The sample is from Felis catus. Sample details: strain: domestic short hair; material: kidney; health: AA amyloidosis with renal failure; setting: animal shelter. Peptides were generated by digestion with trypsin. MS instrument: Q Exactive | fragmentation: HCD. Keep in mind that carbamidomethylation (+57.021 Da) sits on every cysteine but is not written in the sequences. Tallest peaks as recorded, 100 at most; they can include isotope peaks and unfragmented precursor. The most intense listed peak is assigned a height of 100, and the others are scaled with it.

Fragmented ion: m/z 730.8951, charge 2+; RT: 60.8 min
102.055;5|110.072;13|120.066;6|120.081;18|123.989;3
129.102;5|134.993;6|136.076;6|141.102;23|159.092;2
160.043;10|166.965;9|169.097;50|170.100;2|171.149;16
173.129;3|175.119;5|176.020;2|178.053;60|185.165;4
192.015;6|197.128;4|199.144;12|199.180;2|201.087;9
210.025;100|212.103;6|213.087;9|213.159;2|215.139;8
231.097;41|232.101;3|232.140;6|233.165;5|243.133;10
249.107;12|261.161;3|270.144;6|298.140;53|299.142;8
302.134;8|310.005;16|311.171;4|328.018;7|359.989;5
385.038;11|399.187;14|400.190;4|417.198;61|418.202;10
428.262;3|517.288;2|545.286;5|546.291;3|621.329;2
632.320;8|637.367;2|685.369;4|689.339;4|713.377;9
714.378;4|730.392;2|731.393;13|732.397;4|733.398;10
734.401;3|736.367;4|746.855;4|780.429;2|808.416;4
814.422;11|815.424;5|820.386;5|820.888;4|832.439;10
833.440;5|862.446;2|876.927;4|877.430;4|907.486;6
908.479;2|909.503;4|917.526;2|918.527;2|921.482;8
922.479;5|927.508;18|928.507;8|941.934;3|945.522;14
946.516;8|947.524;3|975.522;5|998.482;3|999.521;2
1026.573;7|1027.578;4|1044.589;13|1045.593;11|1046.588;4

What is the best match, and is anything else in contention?
1. FFLHSVTLVPAET [99%]

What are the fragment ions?
y1-H2O 102.055
immonium H 110.072
y1 120.066
immonium F 120.081
y2-H2O 231.097
y2-H2O M+1 232.101
y2 249.107
int. PAE 298.140
int. PAE M+1 299.142
y3-H2O 302.134
y4-H2O 399.187
y4-H2O M+1 400.190
y4 417.198
y4 M+1 418.202
b4 545.286
b4 M+1 546.291
b5 632.320
b6-H2O 713.377
b6-H2O M+1 714.378
b7-H2O 814.422
b7-H2O M+1 815.424
b7 832.439
b7 M+1 833.440
a8 917.526
a8 M+1 918.527
b8-H2O 927.508
b8-H2O M+1 928.507
b8 945.522
b9-H2O 1026.573
b9-H2O M+1 1027.578
b9 1044.589
b9 M+1 1045.593
b9 M+2 1046.588

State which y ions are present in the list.
y1, y2 and y4.